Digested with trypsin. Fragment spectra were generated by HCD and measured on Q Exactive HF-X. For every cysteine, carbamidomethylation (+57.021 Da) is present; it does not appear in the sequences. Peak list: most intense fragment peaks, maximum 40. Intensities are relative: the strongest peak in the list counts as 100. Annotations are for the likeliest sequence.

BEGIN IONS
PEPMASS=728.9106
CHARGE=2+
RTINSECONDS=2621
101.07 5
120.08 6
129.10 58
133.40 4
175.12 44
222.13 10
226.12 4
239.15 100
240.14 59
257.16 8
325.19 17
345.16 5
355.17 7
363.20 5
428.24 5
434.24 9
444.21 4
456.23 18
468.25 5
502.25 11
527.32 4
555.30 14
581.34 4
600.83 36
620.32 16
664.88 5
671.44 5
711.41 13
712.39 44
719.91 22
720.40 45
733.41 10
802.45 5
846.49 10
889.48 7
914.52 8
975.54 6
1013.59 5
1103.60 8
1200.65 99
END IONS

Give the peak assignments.
y1: 175.12
y3: 363.20
y4: 434.24
y5: 620.32
y6: 733.41
y7: 846.49
y8: 975.54
y10: 1103.60
y11: 1200.65
y11 2+: 600.83
y12 2+: 664.88
b2: 257.16
b2-H2O: 239.15
b2-NH3: 240.14
a1: 101.07
parent-H2O 2+: 719.91
parent-NH3 2+: 720.40
int. PGA: 226.12
int. PGAE: 355.17
int. PGAEL: 468.25
int. PGAELL: 581.34

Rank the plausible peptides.
QKPGAELLWASTR
Match confidence: 0.99
Other possibilities: none in contention